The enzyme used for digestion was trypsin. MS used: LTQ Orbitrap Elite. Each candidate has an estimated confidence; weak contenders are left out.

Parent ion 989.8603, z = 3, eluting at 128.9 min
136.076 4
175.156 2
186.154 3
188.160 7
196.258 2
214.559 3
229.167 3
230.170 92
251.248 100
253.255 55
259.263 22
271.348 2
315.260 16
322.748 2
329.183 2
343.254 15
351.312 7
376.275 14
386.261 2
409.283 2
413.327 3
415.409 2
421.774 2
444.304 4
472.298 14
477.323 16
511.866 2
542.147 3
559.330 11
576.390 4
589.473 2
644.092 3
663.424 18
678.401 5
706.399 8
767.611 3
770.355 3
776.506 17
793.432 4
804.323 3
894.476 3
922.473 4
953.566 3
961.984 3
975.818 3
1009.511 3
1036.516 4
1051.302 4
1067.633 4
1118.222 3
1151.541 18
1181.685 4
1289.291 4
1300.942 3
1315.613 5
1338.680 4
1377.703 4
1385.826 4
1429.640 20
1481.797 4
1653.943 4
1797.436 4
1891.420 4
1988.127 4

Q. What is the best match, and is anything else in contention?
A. [TMT6plex]-IESFSENDYDK[TMT6plex]NYQISVTK[TMT6plex]
Match probability: 0.99

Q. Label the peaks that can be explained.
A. 136.076 immonium Y, 230.170 intact tag, 315.260 a1, 329.183 int QIS, 343.254 b1, 376.275 y1, 444.304 a2, 472.298 b2, 477.323 y2, 559.330 b3, 576.390 y3, 663.424 y4, 678.401 a4, 706.399 b4, 776.506 y5, 793.432 b5, 894.476 a6, 922.473 b6, 1036.516 b7, 1067.633 y7, 1151.541 b8, 1181.685 y8, 1429.640 b10, 1653.943 y10

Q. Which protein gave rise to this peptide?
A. NTR domain-containing protein (MGAL_10B092205A, A0A8B6BPL4), residues 57 to 75.